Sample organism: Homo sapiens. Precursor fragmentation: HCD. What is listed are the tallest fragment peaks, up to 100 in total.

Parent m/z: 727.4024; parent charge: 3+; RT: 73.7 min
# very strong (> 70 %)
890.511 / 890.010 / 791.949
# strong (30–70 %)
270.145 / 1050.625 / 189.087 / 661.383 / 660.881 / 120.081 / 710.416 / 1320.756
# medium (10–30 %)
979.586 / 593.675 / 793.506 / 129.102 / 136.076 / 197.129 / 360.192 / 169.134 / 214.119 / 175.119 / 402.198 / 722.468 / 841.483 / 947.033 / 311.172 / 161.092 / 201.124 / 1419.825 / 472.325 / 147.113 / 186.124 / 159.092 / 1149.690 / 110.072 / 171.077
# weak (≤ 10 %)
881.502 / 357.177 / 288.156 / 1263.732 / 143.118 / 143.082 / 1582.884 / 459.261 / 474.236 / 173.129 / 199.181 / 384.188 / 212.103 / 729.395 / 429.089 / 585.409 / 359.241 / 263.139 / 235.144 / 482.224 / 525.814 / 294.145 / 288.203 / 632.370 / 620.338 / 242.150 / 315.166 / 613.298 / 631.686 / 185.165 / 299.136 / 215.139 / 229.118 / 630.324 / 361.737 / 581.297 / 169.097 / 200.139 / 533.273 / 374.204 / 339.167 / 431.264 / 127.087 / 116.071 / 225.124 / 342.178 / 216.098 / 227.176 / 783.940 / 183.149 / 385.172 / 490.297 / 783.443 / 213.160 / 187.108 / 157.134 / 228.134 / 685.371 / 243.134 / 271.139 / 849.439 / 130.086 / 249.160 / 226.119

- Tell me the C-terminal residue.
  R (arginine).

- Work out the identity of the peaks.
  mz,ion
175.119,y1
288.203,y2
359.241,y3
472.325,y4
585.409,y5
722.468,y6
361.737,y6^2
793.506,y7
979.586,y8
490.297,y8^2
1050.625,y9
525.814,y9^2
1149.690,y10
1263.732,y11
632.370,y11^2
1320.756,y12
660.881,y12^2
1419.825,y13
710.416,y13^2
1582.884,y14
791.949,y14^2
841.483,y15^2
890.010,y16^2
947.033,y17^2
631.686,y17^3
189.087,b2
288.156,b3
402.198,b4
881.502,y16-NH3^2
171.077,b2-H2O
270.145,b3-H2O
384.188,b4-H2O
385.172,b4-NH3
482.224,b5-NH3
581.297,b6-NH3
161.092,a2
374.204,a4
169.134,int. PV-CO
173.129,int. TV-CO
186.124,int. VN-CO
197.129,int. PV
199.181,int. IL-CO
201.124,int. TV
212.103,int. NP
214.119,int. VN
227.176,int. IL
235.144,int. VY-CO
263.139,int. VY
271.139,int. VGN
311.172,int. VNP
315.166,int. TVN
342.178,int. GNVA
360.192,int. PVY
459.261,int. PVYV
474.236,int. NPVY
630.324,int. PVYVGN
110.072,imm H
136.076,imm Y
159.092,imm W
661.383,y12^2+i
890.511,y16^2+i

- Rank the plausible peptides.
  * STVNPVYVGNVAWAHILALR (99%)